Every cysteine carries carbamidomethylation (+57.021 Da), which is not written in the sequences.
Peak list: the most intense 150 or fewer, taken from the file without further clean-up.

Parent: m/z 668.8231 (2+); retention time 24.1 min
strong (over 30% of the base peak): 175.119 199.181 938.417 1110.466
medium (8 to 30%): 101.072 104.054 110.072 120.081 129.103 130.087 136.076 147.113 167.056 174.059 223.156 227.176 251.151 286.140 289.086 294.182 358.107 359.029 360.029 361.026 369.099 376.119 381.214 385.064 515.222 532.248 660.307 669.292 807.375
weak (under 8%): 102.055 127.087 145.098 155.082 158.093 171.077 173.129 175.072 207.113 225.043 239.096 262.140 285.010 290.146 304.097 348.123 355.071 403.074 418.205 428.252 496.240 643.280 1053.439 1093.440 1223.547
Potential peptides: {"IIGDMFQNQDR": 0.99}
Error: +5.6 ppm | Explained intensity: 56% | Bond coverage: 10 of 10
Peak identities: 101.072 -> imm. Q, 104.054 -> imm. M, 120.081 -> imm. F, 158.093 -> y1-NH3, 175.119 -> y1, 199.181 -> a2, 227.176 -> b2, 286.140 -> internal-IGD, 290.146 -> y2, 304.097 -> internal-GDM, 381.214 -> b4-H2O, 418.205 -> y3, 515.222 -> y4-NH3, 532.248 -> y4, 643.280 -> y5-NH3, 660.307 -> y5, 807.375 -> y6, 938.417 -> y7, 1053.439 -> y8, 1093.440 -> y9-NH3, 1110.466 -> y9, 1223.547 -> y10

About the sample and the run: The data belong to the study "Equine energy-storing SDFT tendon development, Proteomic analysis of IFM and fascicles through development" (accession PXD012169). The sample was sourced from Equus caballus. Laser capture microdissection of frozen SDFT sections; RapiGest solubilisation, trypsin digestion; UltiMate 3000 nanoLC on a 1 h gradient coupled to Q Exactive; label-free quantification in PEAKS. Conditions of this sample: material: superficial digital flexor tendon interfascicular matrix; time: foetus (6-9 months gestation). Digestion of the proteins employed trypsin. MS/MS acquired on Q Exactive.